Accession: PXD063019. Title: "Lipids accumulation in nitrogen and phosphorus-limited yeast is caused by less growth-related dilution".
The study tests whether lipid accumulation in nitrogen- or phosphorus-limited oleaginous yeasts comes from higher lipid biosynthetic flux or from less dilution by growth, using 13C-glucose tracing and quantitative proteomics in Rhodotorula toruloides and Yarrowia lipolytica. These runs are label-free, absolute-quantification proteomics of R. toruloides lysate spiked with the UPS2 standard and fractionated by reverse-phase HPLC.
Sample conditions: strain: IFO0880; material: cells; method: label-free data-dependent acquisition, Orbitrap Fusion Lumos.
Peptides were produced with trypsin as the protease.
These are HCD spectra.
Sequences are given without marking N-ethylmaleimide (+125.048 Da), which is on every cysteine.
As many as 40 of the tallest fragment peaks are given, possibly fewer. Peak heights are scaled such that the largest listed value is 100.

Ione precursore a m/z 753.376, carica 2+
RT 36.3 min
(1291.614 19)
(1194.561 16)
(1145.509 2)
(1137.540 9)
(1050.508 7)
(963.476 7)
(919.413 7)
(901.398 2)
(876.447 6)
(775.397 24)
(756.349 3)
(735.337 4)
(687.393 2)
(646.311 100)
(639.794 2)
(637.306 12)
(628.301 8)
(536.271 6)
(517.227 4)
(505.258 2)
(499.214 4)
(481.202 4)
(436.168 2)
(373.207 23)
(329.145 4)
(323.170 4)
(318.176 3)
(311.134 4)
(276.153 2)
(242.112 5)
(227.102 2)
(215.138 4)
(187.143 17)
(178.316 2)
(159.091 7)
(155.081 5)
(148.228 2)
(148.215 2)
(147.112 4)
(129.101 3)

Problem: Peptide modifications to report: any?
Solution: The answer is no.

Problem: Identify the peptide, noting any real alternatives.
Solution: {"TLPGSSSTPAAYPEK": "very strong, 99%"}

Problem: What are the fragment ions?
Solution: 129.101 (y1-H2O); 147.112 (y1); 155.081 (internal PG); 187.143 (a2); 215.138 (b2); 227.102 (internal PE); 242.112 (internal PGS); 276.153 (y2); 329.145 (internal PGSS); 373.207 (y3); 517.227 (internal PGSSST); 536.271 (y4); 637.306 (y13-H2O²⁺); 646.311 (y13²⁺); 775.397 (y7); 876.447 (y8); 963.476 (y9); 1050.508 (y10); 1137.540 (y11); 1194.561 (y12); 1291.614 (y13)

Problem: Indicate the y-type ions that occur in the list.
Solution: y1, y2, y3, y4, y7, y8, y9, y10, y11, y12 and y13.

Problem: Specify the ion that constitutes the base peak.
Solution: m/z 646.311 is identified as y13²⁺, representing the last 13 residues (PGSSSTPAAYPEK), charge 2+.

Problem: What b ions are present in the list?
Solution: b2.

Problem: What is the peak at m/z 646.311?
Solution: Ion: y13²⁺. m/z: 646.311. Corresponds to the last 13 residues (PGSSSTPAAYPEK), charge 2+.